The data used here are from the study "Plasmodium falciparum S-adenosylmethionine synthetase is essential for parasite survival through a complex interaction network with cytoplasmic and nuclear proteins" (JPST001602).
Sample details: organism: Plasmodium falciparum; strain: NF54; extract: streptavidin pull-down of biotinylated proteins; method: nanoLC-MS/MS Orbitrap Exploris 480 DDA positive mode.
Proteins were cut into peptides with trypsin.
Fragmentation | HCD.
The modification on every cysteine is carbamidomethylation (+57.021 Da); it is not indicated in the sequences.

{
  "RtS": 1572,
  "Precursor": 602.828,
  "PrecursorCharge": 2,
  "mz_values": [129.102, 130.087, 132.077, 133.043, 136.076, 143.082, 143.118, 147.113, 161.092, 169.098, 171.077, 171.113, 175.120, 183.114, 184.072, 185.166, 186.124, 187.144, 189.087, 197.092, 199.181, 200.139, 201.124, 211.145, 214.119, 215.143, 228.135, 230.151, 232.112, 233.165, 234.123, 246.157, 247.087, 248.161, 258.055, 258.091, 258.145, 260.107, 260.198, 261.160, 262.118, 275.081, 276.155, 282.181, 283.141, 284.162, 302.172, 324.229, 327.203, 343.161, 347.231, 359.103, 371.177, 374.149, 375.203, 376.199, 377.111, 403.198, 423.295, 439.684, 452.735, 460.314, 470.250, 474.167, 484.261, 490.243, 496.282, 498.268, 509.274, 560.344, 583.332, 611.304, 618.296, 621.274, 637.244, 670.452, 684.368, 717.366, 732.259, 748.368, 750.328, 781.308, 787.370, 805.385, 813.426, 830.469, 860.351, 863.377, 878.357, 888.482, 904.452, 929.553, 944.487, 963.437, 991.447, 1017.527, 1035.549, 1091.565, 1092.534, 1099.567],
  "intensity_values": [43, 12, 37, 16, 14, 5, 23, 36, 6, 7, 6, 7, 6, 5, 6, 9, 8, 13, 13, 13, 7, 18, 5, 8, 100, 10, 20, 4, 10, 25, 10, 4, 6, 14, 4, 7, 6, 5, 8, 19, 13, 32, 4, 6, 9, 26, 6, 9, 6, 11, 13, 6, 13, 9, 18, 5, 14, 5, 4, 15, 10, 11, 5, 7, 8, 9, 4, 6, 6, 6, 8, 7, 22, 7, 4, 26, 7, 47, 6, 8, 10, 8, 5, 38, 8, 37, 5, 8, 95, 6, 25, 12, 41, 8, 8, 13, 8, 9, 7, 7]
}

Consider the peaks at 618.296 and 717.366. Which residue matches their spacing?
The peaks are 99.070 apart, matching valine (V) with residue mass 99.068.

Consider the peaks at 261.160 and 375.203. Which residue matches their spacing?
Here the gap is 114.043, a match for asparagine (N) with its residue mass of 114.043.

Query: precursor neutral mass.
It comes to 1203.641 Da, via (m/z − 1.00728) × 2.

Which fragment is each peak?
175.120  y1
376.199  y3
490.243  y4
618.296  y5
717.366  y6
944.487  y8
1091.565  y9
261.160  b2
375.203  b3
813.426  y7-NH3
233.165  a2

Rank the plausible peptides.
IFNIVQNNSR
How sure: high
Another precursor seems to contribute: STLVGHDTFTK [z=2] - y1 147.113, b2 189.087, y2 248.161, b3 302.172, y5 611.304, y6 748.368, y7 805.385, y8 904.452